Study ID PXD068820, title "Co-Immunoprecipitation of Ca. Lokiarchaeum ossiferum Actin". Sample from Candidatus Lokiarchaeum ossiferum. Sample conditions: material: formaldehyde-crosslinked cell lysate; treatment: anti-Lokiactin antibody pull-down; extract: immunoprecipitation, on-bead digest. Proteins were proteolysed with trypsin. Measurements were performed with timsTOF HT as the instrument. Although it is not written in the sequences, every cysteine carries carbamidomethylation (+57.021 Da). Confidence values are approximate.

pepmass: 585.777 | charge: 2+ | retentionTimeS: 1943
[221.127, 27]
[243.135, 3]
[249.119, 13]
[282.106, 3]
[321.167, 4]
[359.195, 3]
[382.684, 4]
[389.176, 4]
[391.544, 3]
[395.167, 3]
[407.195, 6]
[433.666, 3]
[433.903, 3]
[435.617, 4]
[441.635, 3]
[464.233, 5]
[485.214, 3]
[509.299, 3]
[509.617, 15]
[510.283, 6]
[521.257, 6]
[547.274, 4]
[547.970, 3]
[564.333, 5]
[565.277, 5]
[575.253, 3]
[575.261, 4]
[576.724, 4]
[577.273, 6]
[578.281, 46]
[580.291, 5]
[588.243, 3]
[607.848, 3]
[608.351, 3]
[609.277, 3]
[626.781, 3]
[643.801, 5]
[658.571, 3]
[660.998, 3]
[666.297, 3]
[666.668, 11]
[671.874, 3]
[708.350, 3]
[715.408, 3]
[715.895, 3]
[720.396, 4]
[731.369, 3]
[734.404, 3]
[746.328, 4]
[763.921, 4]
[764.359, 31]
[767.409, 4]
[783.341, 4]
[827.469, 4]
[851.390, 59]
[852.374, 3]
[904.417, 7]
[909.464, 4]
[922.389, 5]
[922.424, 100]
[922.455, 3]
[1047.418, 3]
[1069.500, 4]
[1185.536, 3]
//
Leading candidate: TFASWGTEGSK (99%)
Calculated mass: 1169.5353 Da
Cleavages seen: 6 of 10
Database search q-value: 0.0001
From protein: 4Fe-4S ferredoxin-type domain-containing protein (NEF87_001208, A0ABY6HN34)
Residues: 378-388
Organism: Candidatus Lokiarchaeum
Stretches of unproven order: T7-K11
Ion assignments: {"y5": 521.257, "y6": 578.281, "y7": 764.359, "y7(2+)": 382.684, "y8": 851.390, "y9": 922.424, "y10": 1069.500, "b2": 249.119, "b4": 407.195, "y9-H2O": 904.417, "b4-H2O": 389.176, "b5-H2O": 575.261, "a2": 221.127}